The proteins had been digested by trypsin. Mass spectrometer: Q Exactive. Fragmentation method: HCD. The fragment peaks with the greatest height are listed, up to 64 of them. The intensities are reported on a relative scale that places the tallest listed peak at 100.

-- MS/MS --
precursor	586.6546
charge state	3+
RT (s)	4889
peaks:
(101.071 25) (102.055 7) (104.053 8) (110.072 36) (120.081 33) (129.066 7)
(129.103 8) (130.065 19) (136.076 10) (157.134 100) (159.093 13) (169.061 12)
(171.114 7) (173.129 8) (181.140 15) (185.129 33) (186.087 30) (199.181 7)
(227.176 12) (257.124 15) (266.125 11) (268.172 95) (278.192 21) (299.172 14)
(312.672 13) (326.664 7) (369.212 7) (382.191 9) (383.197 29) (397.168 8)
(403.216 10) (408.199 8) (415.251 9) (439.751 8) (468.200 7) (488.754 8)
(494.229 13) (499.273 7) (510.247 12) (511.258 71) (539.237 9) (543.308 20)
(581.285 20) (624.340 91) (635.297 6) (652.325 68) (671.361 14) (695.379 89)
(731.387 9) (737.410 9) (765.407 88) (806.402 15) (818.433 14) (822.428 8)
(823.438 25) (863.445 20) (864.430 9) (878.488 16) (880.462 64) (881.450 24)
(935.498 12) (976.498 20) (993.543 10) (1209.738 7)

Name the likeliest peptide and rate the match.
LMHQAALLGQALQDSR[+6.0201]
Probability correct: 0.99

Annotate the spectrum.
157.134	int(AL-CO)
268.172	y2
624.340	y5
695.379	y6
765.407	b7
511.258	y4
652.325	b6
880.462	y8
110.072	imm. H
185.129	int(AL)
186.087	int(GQ)
383.197	y3
823.438	y7
101.071	imm. Q
581.285	b5
878.488	b8
806.402	y7-NH3
257.124	int(GQA)
181.140	y1
299.172	int(LGQ)
494.229	y4-NH3
312.672	y5(2+)
227.176	int(LL)
510.247	b4
266.125	int(HQ)
993.543	y9
403.216	y7-H2O(2+)
737.410	a7
382.191	b3
439.751	b8(2+)
408.199	int(HQAA)
104.053	imm. M
397.168	int(MHQ)
326.664	b6(2+)
468.200	int(MHQA)
171.114	int(LG)
199.181	int(LL-CO)
635.297	b6-NH3

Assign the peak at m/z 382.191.
The annotation at m/z 382.191 is b3, which stands for the first 3 residues (LMH), charge 1+.

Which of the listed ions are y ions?
y1, y2, y3, y4, y5, y6, y7, y8 and y9.

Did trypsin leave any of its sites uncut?
None were missed.

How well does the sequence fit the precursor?
Calculation gives m/z 586.6523, hence an error of +4.0 ppm.